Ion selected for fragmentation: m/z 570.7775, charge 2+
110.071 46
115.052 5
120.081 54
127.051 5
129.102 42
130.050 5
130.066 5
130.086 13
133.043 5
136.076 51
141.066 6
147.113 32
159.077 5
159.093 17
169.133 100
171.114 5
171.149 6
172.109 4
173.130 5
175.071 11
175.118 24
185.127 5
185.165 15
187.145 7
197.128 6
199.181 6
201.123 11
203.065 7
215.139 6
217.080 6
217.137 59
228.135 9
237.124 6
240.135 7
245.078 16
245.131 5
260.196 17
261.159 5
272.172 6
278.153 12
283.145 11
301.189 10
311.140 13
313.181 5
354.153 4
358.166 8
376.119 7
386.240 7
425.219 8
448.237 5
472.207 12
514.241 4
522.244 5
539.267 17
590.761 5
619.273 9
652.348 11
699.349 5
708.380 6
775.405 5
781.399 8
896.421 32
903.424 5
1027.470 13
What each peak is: 147.113 [y1 +K] | 278.153 [y2 +M] | 425.219 [y3 +F] | 539.267 [y4 +N] | 652.348 [y5 +I] | 781.399 [y6 +E] | 896.421 [y7 +D] | 1027.470 [y8 +M] | 514.241 [y8++] | 245.131 [b2 +LM] | 129.102 [y1-H2O] | 130.086 [y1-NH3] | 522.244 [y4-NH3] | 217.137 [a2] | 376.119 [internal MDE] | 472.207 [internal DEIN] | 120.081 [immonium F]
Potential peptides:
  LMDEINFMK	0.99
Modified residues: none | Chemical formula: C50H81N11O15S2 | Precursor mass error: +4.3 ppm | Intensity explained: 39% | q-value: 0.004 | From protein: Keratin, type II cytoskeletal 5 (KRT5, P13647) | Neutral mass: 1139.540 Da | Stretches of unproven order: none

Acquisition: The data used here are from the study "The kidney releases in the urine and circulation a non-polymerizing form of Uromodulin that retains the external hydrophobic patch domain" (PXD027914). Sample from Homo sapiens. Sample conditions: material: urine; method: Orbitrap Exploris 480, FAIMS 3 compensation voltages, 180 min gradient. The peptides result from digestion with trypsin. Acquired with HCD fragmentation.